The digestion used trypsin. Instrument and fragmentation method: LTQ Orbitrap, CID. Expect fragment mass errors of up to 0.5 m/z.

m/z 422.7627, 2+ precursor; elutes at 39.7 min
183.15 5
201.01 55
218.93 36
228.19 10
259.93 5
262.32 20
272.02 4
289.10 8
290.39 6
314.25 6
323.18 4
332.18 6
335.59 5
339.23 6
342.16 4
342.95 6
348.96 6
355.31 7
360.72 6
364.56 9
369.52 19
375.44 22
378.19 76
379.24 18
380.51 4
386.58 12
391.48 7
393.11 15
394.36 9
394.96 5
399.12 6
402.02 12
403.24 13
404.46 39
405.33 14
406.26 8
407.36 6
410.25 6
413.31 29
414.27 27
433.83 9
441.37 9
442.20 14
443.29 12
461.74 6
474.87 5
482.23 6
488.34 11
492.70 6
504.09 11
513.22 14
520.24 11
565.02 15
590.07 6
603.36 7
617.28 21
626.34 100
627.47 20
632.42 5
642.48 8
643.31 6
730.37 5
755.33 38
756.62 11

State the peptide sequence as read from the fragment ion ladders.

Neutral precursor mass: 843.511 Da, from m/z 422.7627 at charge 2+.

y fragments, read from the C-terminus, starting with one water and one proton (19.018):
y2 218.93: +199.91 = maybe A + E, or L/I + S, or T + V; order not shown
y3 332.18: +113.25 = L/I
y4 403.24: +71.06 = A
y5 504.09: +100.85 = T
y6 617.28: +113.19 = L/I
Step from the last y ion to MH+: 227.24 = maybe A + R, or K/Q + V, or L/I + N; order not shown

The b ladder begins at 1.007 (a proton) and is read from the N-terminus:
b2 228.19: +227.18 = maybe A + R, or K/Q + V, or L/I + N; order not shown
b4 442.20: +214.01 = maybe D + V, or L/I + T; order not shown
b5 513.22: +71.02 = A
b6 626.34: +113.12 = L/I
b7 755.33: +128.99 = E
The last b ion falls 71.18 short of MH+ minus water, which corresponds to A

These steps get as far as [gap 227.18]LTALEA, leaving the gaps open. Any L could be I.

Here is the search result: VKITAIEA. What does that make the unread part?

227.18: VK, 227.163 by calculation
Its calculated mass is 843.507 Da, and the precursor gives 843.511.

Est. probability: 0.99
Peak annotations: [(218.93, "y2"), (332.18, "y3"), (403.24, "y4"), (504.09, "y5"), (617.28, "y6"), (228.19, "b2"), (442.20, "b4"), (513.22, "b5"), (626.34, "b6"), (755.33, "b7"), (378.19, "b7^2"), (201.01, "y2-18"), (323.18, "b3-18"), (627.47, "b6+i")]